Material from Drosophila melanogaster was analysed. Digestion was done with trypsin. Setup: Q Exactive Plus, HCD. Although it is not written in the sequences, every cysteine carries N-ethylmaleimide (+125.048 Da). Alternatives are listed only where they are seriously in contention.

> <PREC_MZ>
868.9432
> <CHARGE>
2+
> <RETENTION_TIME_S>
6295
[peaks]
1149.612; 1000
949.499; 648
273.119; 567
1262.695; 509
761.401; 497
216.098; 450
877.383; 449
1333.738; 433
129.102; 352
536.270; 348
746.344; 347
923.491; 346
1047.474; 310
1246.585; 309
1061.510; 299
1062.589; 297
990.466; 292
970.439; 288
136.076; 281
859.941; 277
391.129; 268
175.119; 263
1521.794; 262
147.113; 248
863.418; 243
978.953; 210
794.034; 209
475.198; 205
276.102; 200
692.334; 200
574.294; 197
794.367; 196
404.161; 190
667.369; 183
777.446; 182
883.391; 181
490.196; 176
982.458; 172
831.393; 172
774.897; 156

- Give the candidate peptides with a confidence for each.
  SQGMALSLGDKISSSQK
Match probability: 99%

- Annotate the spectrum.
  y1 +K = 147.113, y5 = 536.270, y7 +KI = 777.446, y9 +GD = 949.499, y10 +L = 1062.589, y11 +S = 1149.612, y12 +L = 1262.695, y13 +A = 1333.738, y13^2 = 667.369, y15 +GM = 1521.794, y15^2 = 761.401, b2 +SQ = 216.098, b3 +G = 273.119, b4 +M = 404.161, b5 +A = 475.198, y1-18 = 129.102, parent-18^2 = 859.941

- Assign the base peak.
  The ion at m/z 1149.612 is y11, corresponding to the last 11 residues (SLGDKISSSQK), charge 1+.

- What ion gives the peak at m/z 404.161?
  Peak m/z 404.161 -> b4: the first 4 residues (SQGM), charge 1+.

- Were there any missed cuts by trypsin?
  1 left uncut: after K11.

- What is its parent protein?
  Coatomer subunit beta (betaCOP, P45437), residues 942 to 958.